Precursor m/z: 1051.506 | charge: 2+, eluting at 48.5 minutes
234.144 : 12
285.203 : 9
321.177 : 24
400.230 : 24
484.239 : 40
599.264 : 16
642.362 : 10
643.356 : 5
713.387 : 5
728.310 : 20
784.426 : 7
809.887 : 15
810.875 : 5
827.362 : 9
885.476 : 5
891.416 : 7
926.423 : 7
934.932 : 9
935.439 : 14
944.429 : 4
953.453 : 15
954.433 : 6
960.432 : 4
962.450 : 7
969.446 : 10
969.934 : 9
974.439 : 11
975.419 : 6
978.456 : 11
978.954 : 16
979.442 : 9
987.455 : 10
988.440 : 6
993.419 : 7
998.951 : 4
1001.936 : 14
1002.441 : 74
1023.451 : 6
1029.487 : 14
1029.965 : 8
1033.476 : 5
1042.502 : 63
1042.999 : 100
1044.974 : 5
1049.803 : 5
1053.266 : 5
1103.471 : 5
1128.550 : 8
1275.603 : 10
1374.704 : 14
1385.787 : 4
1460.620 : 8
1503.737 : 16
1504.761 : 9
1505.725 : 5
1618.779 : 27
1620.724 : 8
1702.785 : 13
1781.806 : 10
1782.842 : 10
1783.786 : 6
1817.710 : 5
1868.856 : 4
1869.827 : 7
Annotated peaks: 234.14 y2 | 285.20 b2 | 321.18 y3 | 400.23 b3 | 484.24 y4 | 599.26 y5 | 642.36 b5 | 713.39 b6 | 728.31 y6 | 784.43 b7 | 809.89 b14^2 | 827.36 y7 | 885.48 b8 | 891.42 b15^2 | 926.42 b16-NH3^2 | 934.93 b16^2 | 935.44 b16^2+i | 969.45 b17-H2O^2 | 969.93 b17-NH3^2 | 974.44 y8 | 978.46 b17^2 | 978.95 b17^2+i | 1042.50 precursor-H2O^2 | 1043.00 precursor-NH3^2 | 1103.47 y9 | 1128.55 b10 | 1374.70 b12 | 1503.74 b13 | 1618.78 b14 | 1702.79 y15 | 1781.81 b15 | 1868.86 b16
Ranked matches:
1) RKDLEAATNEFVEDYSSK [99%]
Modified residues: none
Bond coverage: 15 of 17
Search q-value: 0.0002

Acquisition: The sample was sourced from Schizosaccharomyces pombe. The protease used was trypsin. Acquired on LTQ Orbitrap Elite with HCD.